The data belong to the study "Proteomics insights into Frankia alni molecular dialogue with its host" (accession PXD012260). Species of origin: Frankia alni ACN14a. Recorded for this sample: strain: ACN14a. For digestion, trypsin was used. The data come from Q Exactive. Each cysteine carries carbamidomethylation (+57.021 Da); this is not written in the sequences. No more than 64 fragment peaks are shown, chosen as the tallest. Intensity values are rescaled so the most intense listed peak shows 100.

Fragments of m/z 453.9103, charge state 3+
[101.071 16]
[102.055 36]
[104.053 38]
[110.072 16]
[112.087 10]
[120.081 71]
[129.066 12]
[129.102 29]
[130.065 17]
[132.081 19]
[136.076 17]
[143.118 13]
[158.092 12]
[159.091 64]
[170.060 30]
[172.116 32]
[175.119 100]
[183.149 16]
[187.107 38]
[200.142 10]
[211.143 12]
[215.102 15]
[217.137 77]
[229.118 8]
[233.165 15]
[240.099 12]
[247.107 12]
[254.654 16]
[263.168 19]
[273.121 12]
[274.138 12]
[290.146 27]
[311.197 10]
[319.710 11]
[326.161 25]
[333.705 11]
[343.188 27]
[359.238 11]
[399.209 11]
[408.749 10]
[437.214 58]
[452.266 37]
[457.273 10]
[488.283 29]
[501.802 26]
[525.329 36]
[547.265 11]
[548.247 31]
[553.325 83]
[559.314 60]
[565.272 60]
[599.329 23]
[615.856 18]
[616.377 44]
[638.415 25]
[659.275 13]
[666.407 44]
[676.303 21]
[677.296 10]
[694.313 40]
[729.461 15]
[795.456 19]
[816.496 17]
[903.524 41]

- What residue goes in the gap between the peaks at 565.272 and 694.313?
  Subtraction gives 129.041, which matches the residue mass of glutamate (E) (129.043).

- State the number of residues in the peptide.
  A total of 10 residues.

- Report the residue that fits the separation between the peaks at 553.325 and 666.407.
  The step is 113.082; leucine or isoleucine (L/I) has residue mass 113.084 and matches it.

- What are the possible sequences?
  1) WRPLLEQFDR (99%)

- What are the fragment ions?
  101.071 -> imm. Q; 102.055 -> imm. E; 112.087 -> imm. R-NH3; 120.081 -> imm. F; 158.092 -> y1-NH3+; 159.091 -> imm. W; 175.119 -> y1+; 183.149 -> PL-CO internal; 211.143 -> PL internal; 273.121 -> y2-NH3+; 274.138 -> y4-H2O++; 290.146 -> y2+; 326.161 -> b2-NH3+; 333.705 -> b5++; 343.188 -> b2+; 437.214 -> y3+; 525.329 -> a4+; 547.265 -> y4-H2O+; 548.247 -> y4-NH3+; 553.325 -> b4+; 565.272 -> y4+; 638.415 -> a5+; 666.407 -> b5+; 676.303 -> y5-H2O+; 677.296 -> y5-NH3+; 694.313 -> y5+; 795.456 -> b6+
Probably co-isolated: MIDVSSIKELAR (3+), giving 359.238 -> y3+; 488.283 -> y4+; 616.377 -> y5+; 729.461 -> y6+; 816.496 -> y7+; 903.524 -> y8+